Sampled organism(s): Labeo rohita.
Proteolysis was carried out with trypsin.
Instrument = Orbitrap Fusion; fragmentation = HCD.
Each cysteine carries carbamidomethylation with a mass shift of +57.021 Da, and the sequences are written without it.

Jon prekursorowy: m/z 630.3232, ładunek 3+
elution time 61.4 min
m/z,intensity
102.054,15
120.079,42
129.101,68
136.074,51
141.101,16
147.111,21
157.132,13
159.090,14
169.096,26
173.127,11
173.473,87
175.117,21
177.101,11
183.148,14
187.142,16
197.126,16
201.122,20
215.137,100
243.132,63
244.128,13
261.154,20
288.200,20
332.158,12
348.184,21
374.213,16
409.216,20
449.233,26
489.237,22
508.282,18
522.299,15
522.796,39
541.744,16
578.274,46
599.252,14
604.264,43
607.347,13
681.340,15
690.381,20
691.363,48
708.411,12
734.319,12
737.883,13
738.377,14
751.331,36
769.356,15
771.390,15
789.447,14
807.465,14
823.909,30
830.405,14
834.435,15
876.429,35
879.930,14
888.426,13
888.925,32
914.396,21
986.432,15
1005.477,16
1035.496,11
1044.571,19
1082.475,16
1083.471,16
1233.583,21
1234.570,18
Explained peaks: y1 +K at 147.111; y2 +N at 261.154; y3 +S at 348.184; y4 +T at 449.233; y5 +E at 578.274; y6 +I at 691.363; y8 +GQ at 876.429; y9 +E at 1005.477; y11 +DL at 1233.583; y12++ +K at 681.340; y13++ +I at 737.883; y15++ +GD at 823.909; y16++ +E at 888.426; b2 +LE at 243.132; b7 at 771.390; y1-H2O at 129.101; y2-NH3 at 244.128; a2 at 215.137; imm. E at 102.054
Peptide matches: {"LEGDIKDLEGQIETSNK": 0.99}
Modifications: none; Matched intensity: 39%; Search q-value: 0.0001; Protein: Myosin-11-like isoform X1 (ROHU_015601, A0A498NNZ3); Precursor neutral mass: 1887.948 Da